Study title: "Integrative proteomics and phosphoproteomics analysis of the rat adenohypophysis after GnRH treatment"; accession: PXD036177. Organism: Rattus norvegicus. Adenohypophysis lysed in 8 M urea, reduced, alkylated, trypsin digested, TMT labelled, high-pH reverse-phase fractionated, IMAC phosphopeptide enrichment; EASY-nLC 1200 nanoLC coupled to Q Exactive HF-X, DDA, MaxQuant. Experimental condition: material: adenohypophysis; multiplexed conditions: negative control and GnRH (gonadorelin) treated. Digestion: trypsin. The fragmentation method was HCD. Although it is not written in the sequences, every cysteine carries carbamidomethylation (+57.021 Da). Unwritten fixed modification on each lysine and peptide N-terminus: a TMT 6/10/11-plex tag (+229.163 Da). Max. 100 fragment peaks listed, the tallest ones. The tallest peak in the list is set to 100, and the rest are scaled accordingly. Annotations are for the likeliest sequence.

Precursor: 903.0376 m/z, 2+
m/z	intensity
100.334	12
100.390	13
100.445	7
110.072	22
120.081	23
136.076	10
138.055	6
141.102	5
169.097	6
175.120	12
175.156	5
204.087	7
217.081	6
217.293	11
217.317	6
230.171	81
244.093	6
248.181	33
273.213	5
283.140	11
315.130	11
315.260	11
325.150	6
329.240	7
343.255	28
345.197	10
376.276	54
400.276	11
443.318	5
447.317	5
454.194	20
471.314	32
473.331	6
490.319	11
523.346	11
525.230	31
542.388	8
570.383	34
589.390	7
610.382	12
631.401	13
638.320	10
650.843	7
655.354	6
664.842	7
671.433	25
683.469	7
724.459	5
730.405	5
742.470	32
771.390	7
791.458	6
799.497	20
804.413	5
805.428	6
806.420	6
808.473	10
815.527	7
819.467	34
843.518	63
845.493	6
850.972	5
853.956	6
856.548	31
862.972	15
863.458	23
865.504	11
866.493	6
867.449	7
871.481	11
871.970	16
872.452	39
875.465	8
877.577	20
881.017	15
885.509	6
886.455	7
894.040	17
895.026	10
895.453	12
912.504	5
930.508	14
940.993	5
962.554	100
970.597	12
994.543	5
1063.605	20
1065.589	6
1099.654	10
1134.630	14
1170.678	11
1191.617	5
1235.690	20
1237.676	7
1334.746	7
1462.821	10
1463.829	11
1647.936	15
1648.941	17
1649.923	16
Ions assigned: [(120.081, "imm. F"), (230.171, "cleaved tag"), (315.260, "a1"), (343.255, "b1"), (376.276, "y1"), (400.276, "b2"), (443.318, "a3"), (471.314, "b3"), (523.346, "y2"), (542.388, "a4"), (570.383, "b4"), (610.382, "y3"), (671.433, "b5"), (724.459, "b6-H2O"), (742.470, "b6"), (791.458, "y5-NH3"), (808.473, "y5"), (815.527, "a7"), (843.518, "b7"), (865.504, "y6"), (894.040, "prec-H2O++"), (962.554, "y7"), (1063.605, "y8"), (1134.630, "y9"), (1235.690, "y10"), (1334.746, "y11"), (1462.821, "y13"), (1463.829, "y13 13C")]
Call: LGAVTATPGPTSFK
Posterior probability: 99%
Not ruled out: none
Modified residues: only the fixed ones
Precursor error: +5.9 ppm
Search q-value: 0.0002
Source protein: Zinc finger protein 512 (Zfp512, A0A8I6A0X6)
Location: 5-18
Precursor neutral mass: 1804.061 Da